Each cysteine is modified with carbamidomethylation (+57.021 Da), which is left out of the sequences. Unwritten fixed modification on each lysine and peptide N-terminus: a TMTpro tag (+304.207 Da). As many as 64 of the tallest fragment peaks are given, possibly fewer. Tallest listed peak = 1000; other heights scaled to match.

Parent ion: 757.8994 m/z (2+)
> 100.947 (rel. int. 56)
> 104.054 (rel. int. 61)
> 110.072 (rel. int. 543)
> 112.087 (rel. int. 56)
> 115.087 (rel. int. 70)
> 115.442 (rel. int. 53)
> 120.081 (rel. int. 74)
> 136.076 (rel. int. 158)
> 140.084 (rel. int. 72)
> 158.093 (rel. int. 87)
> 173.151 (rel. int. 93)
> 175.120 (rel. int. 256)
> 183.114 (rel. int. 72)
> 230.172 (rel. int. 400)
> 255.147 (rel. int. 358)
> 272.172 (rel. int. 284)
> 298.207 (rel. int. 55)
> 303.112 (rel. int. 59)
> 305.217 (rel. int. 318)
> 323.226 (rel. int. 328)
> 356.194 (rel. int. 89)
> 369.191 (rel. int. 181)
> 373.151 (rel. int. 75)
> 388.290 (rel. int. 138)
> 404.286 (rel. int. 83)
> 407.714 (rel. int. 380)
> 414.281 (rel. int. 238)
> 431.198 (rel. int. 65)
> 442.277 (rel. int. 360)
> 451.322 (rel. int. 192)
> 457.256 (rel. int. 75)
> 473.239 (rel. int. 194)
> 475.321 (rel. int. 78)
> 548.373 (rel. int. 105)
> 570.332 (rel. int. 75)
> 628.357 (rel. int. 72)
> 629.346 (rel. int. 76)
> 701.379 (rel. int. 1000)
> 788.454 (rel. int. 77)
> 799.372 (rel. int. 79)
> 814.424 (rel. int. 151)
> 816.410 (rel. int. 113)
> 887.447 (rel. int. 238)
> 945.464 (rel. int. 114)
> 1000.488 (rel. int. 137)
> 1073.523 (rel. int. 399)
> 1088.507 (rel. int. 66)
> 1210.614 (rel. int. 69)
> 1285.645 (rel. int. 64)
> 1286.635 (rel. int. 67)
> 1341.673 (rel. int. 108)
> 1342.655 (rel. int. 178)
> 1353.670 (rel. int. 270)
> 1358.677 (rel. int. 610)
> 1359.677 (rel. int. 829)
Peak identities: 175.12 is y1+, 272.17 is y2+, 457.26 is y4+, 701.38 is y6+, 816.41 is y7+, 887.45 is y8+, 1073.52 is y9+, 442.28 is b1+, 628.36 is b2+, 814.42 is b4+, 945.46 is b5+, 473.24 is b5++, 158.09 is y1-NH3+, 255.15 is y2-NH3+, 369.19 is y3-NH3+, 414.28 is a1+, 373.15 is internal WAD, 431.20 is internal ADML, 104.05 is imm. M, 110.07 is imm. H, 112.09 is imm. R-NH3, 305.22 is intact tag
Ranking: {"HWADMLANPR": 0.99}
PTMs: only the fixed ones; Formula: C61[13C]7H104N18[15N]2O17S; Precursor error: +3.8 ppm; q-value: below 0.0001

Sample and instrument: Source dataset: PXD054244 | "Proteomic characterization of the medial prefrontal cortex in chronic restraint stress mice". The specimen is from Mus musculus. Experimental condition: material: medial prefrontal cortex. The peptides result from digestion with trypsin. Source instrument: Orbitrap Fusion Lumos.